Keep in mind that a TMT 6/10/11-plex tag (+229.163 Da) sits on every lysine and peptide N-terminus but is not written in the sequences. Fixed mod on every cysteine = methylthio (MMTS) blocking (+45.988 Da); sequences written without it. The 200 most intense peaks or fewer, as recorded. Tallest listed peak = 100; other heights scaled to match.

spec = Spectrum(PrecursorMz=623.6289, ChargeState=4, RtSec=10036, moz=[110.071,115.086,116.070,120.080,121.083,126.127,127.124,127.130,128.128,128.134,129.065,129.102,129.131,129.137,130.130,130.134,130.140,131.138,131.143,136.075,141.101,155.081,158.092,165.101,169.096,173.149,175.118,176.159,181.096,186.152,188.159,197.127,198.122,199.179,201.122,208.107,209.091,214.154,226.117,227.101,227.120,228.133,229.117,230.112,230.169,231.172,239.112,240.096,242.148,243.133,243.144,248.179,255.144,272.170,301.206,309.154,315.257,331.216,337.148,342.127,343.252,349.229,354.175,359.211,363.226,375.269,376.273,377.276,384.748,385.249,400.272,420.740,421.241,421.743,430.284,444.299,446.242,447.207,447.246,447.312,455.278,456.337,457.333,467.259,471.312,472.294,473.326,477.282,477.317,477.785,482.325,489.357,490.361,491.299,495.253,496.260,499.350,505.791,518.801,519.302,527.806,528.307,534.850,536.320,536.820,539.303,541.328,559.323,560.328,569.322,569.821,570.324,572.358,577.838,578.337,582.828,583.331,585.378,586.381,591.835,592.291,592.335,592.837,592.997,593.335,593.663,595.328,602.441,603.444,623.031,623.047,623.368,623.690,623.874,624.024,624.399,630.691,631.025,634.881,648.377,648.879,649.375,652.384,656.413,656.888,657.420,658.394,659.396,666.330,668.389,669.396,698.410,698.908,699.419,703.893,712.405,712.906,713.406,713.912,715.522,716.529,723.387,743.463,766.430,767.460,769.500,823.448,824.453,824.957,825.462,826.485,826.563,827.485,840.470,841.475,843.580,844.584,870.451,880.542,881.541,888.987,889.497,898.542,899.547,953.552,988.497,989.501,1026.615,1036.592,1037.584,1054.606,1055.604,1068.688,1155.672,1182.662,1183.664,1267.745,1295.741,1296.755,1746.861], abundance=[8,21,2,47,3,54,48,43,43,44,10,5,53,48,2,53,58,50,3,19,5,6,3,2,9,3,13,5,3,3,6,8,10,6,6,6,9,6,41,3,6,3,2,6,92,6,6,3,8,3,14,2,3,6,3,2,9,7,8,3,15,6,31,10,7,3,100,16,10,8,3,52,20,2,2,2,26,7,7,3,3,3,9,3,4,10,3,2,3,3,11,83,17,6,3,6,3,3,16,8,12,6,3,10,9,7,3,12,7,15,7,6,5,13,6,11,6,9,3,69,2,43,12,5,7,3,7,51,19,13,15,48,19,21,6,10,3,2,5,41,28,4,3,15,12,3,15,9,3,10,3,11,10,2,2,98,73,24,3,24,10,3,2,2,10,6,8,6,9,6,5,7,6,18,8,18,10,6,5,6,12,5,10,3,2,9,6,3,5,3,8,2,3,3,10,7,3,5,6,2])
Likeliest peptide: LRPEDITQIQPQQLLLK (near certain)
Mods: only the fixed ones | Molecular formula: C107[13C]8H197N27[15N]2O31 | Monoisotopic mass: 2490.4939 Da | Error: -3.0 ppm | Share of listed intensity explained: 68% | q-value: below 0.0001 | Residues whose order the peaks leave open: P3-E4, P11-Q12
Annotated peaks: 126.127 = reporter | 127.124 = reporter | 127.130 = reporter | 128.128 = reporter | 128.134 = reporter | 129.131 = reporter | 129.137 = reporter | 130.130 = reporter | 130.134 = reporter | 130.140 = reporter | 131.138 = reporter | 131.143 = reporter | 198.122 = int. QP-CO | 201.122 = int. DI-CO | 209.091 = int. PE-H2O | 214.154 = int. QI-CO | 226.117 = int. QP | 227.101 = int. PE | 227.120 = int. QP isotope | 229.117 = int. DI | 230.112 = int. TQ | 230.169 = intact tag | 231.172 = intact tag isotope | 242.148 = int. QI | 315.257 = a(1) | 342.127 = int. PED | 343.252 = b(1) | 354.175 = int. QPQ | 363.226 = b(4) 2+ | 376.273 = y(1) | 377.276 = y(1) isotope | 420.740 = b(5) 2+ | 421.241 = b(5) 2+ isotope | 421.743 = b(5) 2+ 2nd isotope | 467.259 = int. QIQP | 477.282 = b(6) 2+ | 477.785 = b(6) 2+ isotope | 482.325 = b(2)-NH3 | 489.357 = y(2) | 490.361 = y(2) isotope | 499.350 = b(2) | 518.801 = b(7)-H2O 2+ | 519.302 = b(7)-H2O 2+ isotope | 527.806 = b(7) 2+ | 528.307 = b(7) 2+ isotope | 534.850 = y(7) 2+ | 582.828 = b(8)-H2O 2+ | 583.331 = b(8)-H2O 2+ isotope | 591.835 = b(8) 2+ | 592.335 = b(8) 2+ isotope | 592.837 = b(8) 2+ 2nd isotope | 593.335 = b(8) 2+ 3rd isotope | 602.441 = y(3) | 603.444 = y(3) isotope | 648.377 = b(9) 2+ | 648.879 = b(9) 2+ isotope | 649.375 = b(9) 2+ 2nd isotope | 703.893 = b(10)-NH3 2+ | 712.405 = b(10) 2+ | 712.906 = b(10) 2+ isotope | 713.406 = b(10) 2+ 2nd isotope | 713.912 = b(10) 2+ 3rd isotope | 715.522 = y(4) | 716.529 = y(4) isotope | 823.448 = b(5)-NH3 | 824.453 = b(5)-NH3 isotope | 824.957 = b(12) 2+ | 825.462 = b(12) 2+ isotope | 840.470 = b(5) | 841.475 = b(5) isotope | 843.580 = y(5) | 844.584 = y(5) isotope | 888.987 = b(13) 2+ | 889.497 = b(13) 2+ isotope | 953.552 = b(6) | 1026.615 = a(7) | 1036.592 = b(7)-H2O | 1054.606 = b(7) | 1055.604 = b(7) isotope | 1068.688 = y(7) | 1182.662 = b(8) | 1183.664 = b(8) isotope | 1267.745 = a(9) | 1295.741 = b(9) | 1296.755 = b(9) isotope

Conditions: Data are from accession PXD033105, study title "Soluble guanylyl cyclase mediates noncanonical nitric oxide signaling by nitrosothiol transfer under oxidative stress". The study's record names Mus musculus and Rattus norvegicus. Protease used: trypsin. The mass spectrometer used for acquisition was Q Exactive HF.